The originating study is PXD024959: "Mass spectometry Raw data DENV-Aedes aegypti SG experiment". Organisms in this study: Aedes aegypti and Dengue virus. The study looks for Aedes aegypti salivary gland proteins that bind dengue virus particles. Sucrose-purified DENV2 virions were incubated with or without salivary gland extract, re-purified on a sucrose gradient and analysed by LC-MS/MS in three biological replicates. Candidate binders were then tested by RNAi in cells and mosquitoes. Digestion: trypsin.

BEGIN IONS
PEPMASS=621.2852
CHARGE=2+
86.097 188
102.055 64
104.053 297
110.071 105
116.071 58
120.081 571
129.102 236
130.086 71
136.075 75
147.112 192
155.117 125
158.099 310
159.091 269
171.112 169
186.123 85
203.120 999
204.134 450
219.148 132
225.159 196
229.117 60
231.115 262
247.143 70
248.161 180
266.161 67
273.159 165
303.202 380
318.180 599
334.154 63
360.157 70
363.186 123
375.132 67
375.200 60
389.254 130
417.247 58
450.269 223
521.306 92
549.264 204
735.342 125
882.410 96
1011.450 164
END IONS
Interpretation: MVEFWWDTK
How sure: 99%
Mods: none | Calculated monoisotopic mass: 1240.5587 Da | Share of listed intensity explained: 52% | Bond coverage: 7 of 8 | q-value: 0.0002 | From protein: Ubiquinone biosynthesis O-methyltransferase, mitochondrial (coq3, Q16Z38) | Species: Aedes aegypti | Order not fixed by the main ion series: M1-V2
Assignments: 102.055 (imm E), 104.053 (imm M), 120.081 (imm F), 129.102 (y1-18), 130.086 (y1-17), 147.112 (y1), 159.091 (imm W), 203.120 (a2), 229.117 (int. VE), 231.115 (b2), 248.161 (y2), 334.154 (int. FW), 360.157 (b3), 363.186 (y3), 549.264 (y4), 735.342 (y5), 882.410 (y6), 1011.450 (y7)